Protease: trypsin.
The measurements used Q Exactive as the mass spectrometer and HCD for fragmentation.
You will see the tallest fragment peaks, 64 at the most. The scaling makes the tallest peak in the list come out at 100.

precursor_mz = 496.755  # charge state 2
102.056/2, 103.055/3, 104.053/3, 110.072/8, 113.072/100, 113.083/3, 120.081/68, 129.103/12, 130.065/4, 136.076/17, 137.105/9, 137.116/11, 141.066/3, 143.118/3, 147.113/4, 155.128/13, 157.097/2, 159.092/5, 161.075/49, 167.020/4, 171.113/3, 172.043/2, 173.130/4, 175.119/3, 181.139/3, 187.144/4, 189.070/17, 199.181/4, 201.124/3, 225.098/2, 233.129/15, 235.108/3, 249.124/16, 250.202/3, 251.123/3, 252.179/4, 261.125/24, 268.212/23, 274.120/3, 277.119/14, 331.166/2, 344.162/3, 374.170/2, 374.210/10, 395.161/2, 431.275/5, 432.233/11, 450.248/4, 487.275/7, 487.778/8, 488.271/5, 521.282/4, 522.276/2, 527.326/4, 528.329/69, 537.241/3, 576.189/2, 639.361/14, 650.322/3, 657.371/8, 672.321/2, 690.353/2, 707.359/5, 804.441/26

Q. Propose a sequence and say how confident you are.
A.
1. GMFEPYLK[Label:13C(6)15N(2)] (0.99)

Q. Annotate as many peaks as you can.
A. y4 = 528.329; imm F = 120.081; a2 = 161.075; y6 = 804.441; int PY = 261.125; y2 = 268.212; imm Y = 136.076; b2 = 189.070; int FE-CO = 249.124; int PY-CO = 233.129; int FE = 277.119; y5-H2O = 639.361; y1 = 155.128; y1-H2O = 137.116; int PYL = 374.210; y5 = 657.371; y3 = 431.275; imm M = 104.053; y2-H2O = 250.202; imm E = 102.056; int FEP = 374.170